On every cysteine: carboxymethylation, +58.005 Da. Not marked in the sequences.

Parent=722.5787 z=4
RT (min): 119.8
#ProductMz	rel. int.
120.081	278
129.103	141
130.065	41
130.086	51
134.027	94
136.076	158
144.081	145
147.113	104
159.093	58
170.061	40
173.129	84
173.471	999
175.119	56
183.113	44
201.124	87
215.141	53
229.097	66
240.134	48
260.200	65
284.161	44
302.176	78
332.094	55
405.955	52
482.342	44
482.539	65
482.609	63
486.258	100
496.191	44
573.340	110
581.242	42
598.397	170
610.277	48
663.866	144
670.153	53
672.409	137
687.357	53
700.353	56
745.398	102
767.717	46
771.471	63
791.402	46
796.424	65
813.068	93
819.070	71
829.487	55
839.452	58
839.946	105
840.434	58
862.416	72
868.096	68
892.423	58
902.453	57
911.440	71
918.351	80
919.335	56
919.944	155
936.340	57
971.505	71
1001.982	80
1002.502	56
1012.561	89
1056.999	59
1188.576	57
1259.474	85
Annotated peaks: 147.113 is y1 | 260.200 is y2 | 598.397 is y5 | 1012.561 is y8 | 663.866 is y11^2+ | 745.398 is y12^2+ | 919.944 is y15^2+ | 936.340 is b7 | 129.103 is y1-H2O | 130.086 is y1-NH3 | 911.440 is y15-NH3^2+ | 240.134 is b2-H2O | 136.076 is immonium Y | 159.093 is immonium W
Sequences that fit:
1) EKWDCESICSTYSNLYNHPQLIK (highly likely, 90%)
Modified residues: only the fixed ones
Elemental formula: C126H187N31O43S2
Monoisotopic mass: 2886.2840 Da
Explained intensity: 24%
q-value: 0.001
Protein's organism: Homo sapiens
Measured neutral mass: 2886.286 Da

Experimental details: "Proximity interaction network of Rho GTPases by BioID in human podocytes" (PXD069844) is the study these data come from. Taxon: Homo sapiens. BioID proximity labelling in immortalized human podocytes with BirA-tagged RhoA, Rac1 and Cdc42 baits. Baits cover wild-type, nucleotide-free and constitutively active forms to map interactors of each nucleotide state. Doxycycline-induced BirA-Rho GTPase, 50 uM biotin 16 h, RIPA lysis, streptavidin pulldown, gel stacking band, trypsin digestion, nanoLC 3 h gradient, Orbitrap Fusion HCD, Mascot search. Recorded for this sample: material: immortalized podocytes, streptavidin pulldown; treatment: BioID bait Rac1; genotype: wild type. The peptides result from digestion with trypsin. The experiment used Orbitrap Fusion as its mass spectrometer.